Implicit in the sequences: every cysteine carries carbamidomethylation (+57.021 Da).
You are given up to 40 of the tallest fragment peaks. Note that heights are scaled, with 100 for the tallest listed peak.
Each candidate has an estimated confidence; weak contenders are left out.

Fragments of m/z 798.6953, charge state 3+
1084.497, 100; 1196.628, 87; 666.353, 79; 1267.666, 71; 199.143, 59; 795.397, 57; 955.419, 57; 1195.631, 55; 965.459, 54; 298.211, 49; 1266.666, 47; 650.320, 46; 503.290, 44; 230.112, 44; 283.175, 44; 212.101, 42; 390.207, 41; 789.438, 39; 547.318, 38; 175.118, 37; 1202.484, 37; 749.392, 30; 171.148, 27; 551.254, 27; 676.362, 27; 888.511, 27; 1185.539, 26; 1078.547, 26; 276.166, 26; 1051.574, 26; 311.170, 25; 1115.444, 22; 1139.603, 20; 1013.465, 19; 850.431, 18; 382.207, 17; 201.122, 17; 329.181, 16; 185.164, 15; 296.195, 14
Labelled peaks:
mz,ion
175.12,y1
276.17,y2
390.21,y3
503.29,y4
666.35,y5
795.40,y6
955.42,y7
1115.44,y8
1202.48,y9
551.25,b5
650.32,b6
749.39,b7
850.43,b8
965.46,b9
1078.55,b10
Likeliest peptide: LNDAHVVTDINSCCEYLNTR
Match confidence: almost certain, 99%
Modifications: only the fixed ones; Formula: C98H156N30O36S2; Calculated monoisotopic mass: 2393.0740 Da; Cleavages seen: 15 of 19; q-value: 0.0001; Organism: Nitrospira moscoviensis
Likely interfering peptide: AGTVAGSYVLEGTITR/2 at m/z 797.92, with b3 230.11, b4 329.18, y5 547.32, y6 676.36, y7 789.44, y8 888.51, y9 1051.57, y11 1195.63, y12 1266.67

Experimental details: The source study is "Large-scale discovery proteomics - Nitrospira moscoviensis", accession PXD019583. The sample is from Nitrospira moscoviensis. Digestion: trypsin. Measured on Q Exactive.